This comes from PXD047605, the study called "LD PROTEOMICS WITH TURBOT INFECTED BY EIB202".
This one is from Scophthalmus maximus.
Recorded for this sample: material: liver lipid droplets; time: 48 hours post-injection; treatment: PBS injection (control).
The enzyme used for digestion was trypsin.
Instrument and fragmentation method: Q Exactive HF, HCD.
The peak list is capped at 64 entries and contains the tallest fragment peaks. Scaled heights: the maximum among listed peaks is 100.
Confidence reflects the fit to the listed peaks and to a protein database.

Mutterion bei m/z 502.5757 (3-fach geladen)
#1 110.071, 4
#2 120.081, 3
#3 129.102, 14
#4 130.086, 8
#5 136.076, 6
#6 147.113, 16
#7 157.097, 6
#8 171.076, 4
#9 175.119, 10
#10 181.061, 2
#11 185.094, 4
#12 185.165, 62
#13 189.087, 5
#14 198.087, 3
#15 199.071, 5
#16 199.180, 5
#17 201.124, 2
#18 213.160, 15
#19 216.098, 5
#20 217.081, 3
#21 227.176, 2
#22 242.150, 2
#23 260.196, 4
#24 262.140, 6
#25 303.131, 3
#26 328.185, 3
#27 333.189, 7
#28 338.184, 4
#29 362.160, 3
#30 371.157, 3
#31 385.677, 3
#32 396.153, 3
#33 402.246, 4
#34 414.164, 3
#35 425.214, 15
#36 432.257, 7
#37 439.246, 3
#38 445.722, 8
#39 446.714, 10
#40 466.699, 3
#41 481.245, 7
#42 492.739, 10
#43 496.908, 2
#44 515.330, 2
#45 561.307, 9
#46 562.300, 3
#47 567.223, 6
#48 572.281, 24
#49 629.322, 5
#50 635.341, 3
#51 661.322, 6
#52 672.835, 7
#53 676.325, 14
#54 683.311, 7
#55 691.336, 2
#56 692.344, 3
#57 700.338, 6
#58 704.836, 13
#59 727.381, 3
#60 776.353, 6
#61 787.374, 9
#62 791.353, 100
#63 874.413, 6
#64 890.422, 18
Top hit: PSADEENKM(+15.99)DLLK
Estimated probability: 0.90
Lower-ranked matches: nothing close
Chemical formula: C62H104N16O25S
Precursor mass error: -1.8 ppm
Intensity explained: 20%
Bonds covered: 8 of 12
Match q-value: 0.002
Precursor neutral mass: 1504.705 Da
Order not shown by the fragments: A3-D4, N7-K8, M9-D10
Peak annotations:
- y1, 147.11
- y2, 260.20
- y5, 635.34
- y7²⁺, 439.25
- y11²⁺, 661.32
- y12²⁺, 704.84
- b2, 185.09
- b4, 371.16
- b10²⁺, 567.22
- y1-H2O, 129.10
- y1-NH3, 130.09
- y11-CH4SO²⁺, 629.32
- y12-CH4SO²⁺, 672.84
- a2, 157.10
- precursor-CH4SO³⁺, 481.25
- precursor-NH3³⁺, 496.91